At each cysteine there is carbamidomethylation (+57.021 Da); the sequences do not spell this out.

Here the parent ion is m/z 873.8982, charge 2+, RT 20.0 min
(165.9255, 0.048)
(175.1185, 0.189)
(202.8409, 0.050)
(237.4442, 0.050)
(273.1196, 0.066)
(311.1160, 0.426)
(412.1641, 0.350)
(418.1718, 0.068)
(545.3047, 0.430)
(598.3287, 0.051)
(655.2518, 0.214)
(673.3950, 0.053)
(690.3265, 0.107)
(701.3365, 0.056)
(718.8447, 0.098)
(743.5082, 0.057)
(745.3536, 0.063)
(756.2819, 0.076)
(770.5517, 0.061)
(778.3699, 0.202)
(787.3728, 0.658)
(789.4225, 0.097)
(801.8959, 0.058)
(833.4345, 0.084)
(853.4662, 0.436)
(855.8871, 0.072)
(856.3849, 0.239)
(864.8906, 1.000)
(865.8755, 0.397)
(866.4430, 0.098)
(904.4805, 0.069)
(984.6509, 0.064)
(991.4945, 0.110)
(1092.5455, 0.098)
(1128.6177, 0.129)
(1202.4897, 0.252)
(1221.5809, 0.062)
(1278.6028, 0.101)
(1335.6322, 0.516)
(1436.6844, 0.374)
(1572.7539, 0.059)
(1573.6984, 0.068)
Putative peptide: [+42.0106]-MHTGGETSACKPSSVR
Certainty: confident
Formula: C69H115N23O26S2
Matched intensity: 68%
Precursor neutral mass: 1745.782 Da
Annotated peaks:
  175.1185 y1
  545.3047 y5
  673.3950 y6
  833.4345 y7
  904.4805 y8
  991.4945 y9
  1092.5455 y10
  1221.5809 y11
  1278.6028 y12
  1335.6322 y13
  1436.6844 y14
  718.8447 y14 2+
  787.3728 y15 2+
  311.1160 b2
  412.1641 b3
  655.2518 b6
  1202.4897 b11
  778.3699 y15-H2O 2+
  864.8906 p-H2O 2+

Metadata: Species of origin: Homo sapiens. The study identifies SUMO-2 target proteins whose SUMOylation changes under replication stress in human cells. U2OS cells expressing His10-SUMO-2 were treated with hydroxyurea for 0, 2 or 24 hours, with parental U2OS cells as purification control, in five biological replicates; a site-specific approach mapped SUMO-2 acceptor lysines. Digest: trypsin. The fragmentation method was HCD.